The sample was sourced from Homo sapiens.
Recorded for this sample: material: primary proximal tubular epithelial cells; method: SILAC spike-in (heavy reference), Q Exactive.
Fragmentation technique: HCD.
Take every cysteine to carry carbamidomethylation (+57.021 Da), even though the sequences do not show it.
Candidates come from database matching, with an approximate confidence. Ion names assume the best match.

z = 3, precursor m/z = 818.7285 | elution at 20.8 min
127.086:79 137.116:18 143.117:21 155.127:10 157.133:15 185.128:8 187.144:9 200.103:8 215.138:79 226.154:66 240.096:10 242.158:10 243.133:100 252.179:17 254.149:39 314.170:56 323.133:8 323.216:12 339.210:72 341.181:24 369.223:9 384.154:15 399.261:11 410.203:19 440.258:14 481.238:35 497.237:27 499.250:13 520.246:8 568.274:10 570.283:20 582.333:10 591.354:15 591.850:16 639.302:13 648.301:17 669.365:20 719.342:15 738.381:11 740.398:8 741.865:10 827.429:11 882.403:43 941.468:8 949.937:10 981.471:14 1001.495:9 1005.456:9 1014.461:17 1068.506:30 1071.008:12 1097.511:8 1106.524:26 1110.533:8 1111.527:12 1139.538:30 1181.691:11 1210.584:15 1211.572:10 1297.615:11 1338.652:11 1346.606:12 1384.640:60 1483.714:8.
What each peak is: y(6) at 520.246, y(8) at 648.301, y(9) at 719.342, y(10) at 882.403, y(11) at 981.471, y(12) at 1068.506, y(13) at 1139.538, y(13) 2+ at 570.283, y(14) at 1210.584, y(15) at 1297.615, y(16) at 1384.640, y(17) at 1483.714, y(24) 2+ at 1106.524, b(3)-NH3 at 323.133, internal-AGA at 200.103, internal-RPVS at 440.258
Ranked matches: {"[Carbamyl]-QAPSYGARPVSSAASVYAGAGGSGSR": 0.90}
Modifications: carbamylation on the N-terminus | Error: -1.9 ppm | Matched intensity: 24% | From protein: Keratin, type I cytoskeletal 18 (KRT18, P05783) | Location: 20-45